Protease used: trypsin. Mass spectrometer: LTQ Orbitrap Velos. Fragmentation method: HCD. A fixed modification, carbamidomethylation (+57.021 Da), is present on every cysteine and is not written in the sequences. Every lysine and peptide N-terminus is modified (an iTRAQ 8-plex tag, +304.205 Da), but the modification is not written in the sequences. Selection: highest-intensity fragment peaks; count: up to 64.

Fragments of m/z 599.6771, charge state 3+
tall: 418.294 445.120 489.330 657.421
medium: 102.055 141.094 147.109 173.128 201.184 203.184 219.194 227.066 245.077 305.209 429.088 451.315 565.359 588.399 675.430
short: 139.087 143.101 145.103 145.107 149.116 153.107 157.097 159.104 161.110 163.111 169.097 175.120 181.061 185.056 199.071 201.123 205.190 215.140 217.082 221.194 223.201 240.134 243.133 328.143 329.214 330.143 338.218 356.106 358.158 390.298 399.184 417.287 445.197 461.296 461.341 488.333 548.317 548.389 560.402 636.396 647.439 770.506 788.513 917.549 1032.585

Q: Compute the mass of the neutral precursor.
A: Subtract 1.00728 from the m/z and multiply the result by 3: 1796.009 Da.

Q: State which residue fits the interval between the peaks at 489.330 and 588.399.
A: Spacing 99.069 -> valine (V), residue mass 99.068.

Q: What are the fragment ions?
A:
451.315  y1
565.359  y2
636.396  y3
418.294  b1
489.330  b2
588.399  b3
675.430  b4
788.513  b5
917.549  b6
1032.585  b7
657.421  b4-H2O
770.506  b5-H2O
390.298  a1
461.341  a2
560.402  a3
647.439  a4
173.128  int SI-CO
201.123  int SI
215.140  int IE-CO
217.082  int ED-CO
227.066  int ED-H2O
243.133  int IE
245.077  int ED
358.158  int IED
445.197  int SIED
102.055  E immonium
305.209  intact tag

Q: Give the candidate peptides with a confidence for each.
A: IAVSIEDEANK
Assignment confidence: almost certain, 99%

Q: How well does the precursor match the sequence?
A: That is an error of -2.6 ppm, since the calculated m/z is 599.6786.